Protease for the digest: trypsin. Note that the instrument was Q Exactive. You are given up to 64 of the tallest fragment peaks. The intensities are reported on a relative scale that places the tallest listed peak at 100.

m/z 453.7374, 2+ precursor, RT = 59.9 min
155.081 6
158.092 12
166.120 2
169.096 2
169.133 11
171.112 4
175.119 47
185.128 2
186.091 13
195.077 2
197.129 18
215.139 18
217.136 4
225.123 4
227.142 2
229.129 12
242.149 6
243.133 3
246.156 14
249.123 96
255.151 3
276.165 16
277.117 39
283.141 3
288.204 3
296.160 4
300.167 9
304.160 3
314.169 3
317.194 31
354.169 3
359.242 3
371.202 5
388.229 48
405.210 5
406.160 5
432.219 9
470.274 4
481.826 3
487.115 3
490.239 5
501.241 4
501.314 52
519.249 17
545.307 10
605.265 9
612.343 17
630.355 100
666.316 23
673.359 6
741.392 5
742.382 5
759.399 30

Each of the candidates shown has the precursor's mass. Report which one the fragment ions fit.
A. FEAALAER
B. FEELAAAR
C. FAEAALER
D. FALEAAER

The answer is B. Series b and y, matched ions: 5 for A, 10 for B, 4 for C and 3 for D.

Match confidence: 99%
Assignments: y6 630.355, a2 249.123, y5 501.314, y4 388.229, y1 175.119, b2 277.117, y3 317.194, y7 759.399, internal-EL-CO 215.139, b4 519.249, y6-H2O 612.343, y2 246.156, y2-NH3 229.129, y1-NH3 158.092, y3-NH3 300.167, y4-NH3 371.202, b3 406.160, y7-H2O 741.392, internal-EL-H2O 225.123, internal-ELA-H2O 296.160, internal-ELA 314.169, internal-EL 243.133, internal-LA 185.128
Likely interfering peptide: AAVAATQAQLDAAR, charge 3, m/z 452.91; its peaks: b3 242.149, y4 432.219, y5 545.307, y6 673.359